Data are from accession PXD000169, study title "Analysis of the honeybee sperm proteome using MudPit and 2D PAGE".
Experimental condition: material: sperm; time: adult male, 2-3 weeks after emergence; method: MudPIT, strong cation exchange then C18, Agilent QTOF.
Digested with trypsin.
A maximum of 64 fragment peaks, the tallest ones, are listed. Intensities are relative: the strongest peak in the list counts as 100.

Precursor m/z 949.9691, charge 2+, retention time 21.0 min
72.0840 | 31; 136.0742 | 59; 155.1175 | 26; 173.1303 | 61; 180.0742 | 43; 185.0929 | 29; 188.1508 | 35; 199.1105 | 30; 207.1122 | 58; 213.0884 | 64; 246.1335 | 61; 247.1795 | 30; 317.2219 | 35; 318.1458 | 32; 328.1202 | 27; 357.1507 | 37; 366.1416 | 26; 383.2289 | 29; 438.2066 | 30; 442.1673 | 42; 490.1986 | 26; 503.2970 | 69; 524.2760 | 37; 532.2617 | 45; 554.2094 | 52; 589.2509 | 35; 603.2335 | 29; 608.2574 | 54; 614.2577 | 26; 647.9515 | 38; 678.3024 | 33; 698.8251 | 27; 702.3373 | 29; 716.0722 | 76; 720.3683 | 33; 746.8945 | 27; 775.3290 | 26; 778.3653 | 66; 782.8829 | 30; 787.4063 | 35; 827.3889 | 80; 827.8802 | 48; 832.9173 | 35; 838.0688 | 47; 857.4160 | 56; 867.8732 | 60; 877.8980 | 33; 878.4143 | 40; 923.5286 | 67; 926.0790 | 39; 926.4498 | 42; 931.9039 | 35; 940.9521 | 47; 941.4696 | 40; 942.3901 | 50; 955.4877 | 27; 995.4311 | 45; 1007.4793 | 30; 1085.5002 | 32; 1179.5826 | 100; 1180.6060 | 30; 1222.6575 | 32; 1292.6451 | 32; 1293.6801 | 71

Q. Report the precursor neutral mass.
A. 1897.924 Da. Working: subtract the proton mass 1.00728 from the m/z, then multiply by 2.

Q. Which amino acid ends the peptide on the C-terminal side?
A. Lysine [K].

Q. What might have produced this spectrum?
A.
- SFGDTVIHSSHIDWAVK | near certain

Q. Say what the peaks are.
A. 1179.5826: y10, 827.3889: b15^2, 503.2970: y4, 207.1122: a2, 857.4160: b8, 827.8802: b15^2 iso1, 940.9521: prec-H2O^2, 926.4498: b9-H2O, 941.4696: prec-NH3^2, 317.2219: y3, 589.2509: b6-H2O, 832.9173: y15^2, 720.3683: b7, 1292.6451: y11, 782.8829: b14-H2O^2, 702.3373: b7-H2O, 698.8251: b13^2, 746.8945: y13^2, 955.4877: y8, 490.1986: b5-H2O

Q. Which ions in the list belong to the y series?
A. y3, y4, y8, y10, y11, y13 and y15.

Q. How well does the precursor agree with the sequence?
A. The theoretical value, m/z 949.9734, yields a relative error of -4.5 ppm.

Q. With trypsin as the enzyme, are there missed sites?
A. It has none.

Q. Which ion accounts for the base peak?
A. For m/z 1179.5826, the assignment is y10: the last 10 residues (HSSHIDWAVK), charge 1+.